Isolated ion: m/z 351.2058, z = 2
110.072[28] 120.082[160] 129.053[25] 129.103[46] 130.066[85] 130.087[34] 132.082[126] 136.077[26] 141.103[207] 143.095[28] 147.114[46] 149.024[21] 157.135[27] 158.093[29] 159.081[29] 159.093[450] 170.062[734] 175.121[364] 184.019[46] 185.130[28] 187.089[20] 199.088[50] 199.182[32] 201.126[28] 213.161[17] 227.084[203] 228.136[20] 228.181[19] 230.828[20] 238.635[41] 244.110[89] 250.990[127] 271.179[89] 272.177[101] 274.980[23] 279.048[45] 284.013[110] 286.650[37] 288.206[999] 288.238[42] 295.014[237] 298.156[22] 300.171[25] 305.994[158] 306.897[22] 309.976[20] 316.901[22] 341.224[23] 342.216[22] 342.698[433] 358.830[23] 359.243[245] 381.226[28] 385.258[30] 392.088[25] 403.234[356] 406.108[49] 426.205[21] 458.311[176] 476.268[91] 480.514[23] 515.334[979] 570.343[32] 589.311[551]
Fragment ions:
y1 +R: 175.121
y2 +L: 288.206
y3 +A: 359.243
y4 +V: 458.311
y5 +G: 515.334
b2 +WG: 244.110
y1-17: 158.093
y2-17: 271.179
y3-17: 342.216
parent-17^2: 342.698
internal AL-28: 157.135
internal AL: 185.130
internal GVA: 228.136
internal GVAL: 341.224
imm(W): 159.093
Putative peptide: WGVALR
ID confidence: 90%
Mods: none; Formula: C33H52N10O7; Precursor mass error: -7.1 ppm; Cleavages seen: 5 of 5; Residues whose order the peaks leave open: none

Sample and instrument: The sample originates from Homo sapiens. Digestion protease: trypsin. The data were collected using HCD fragmentation.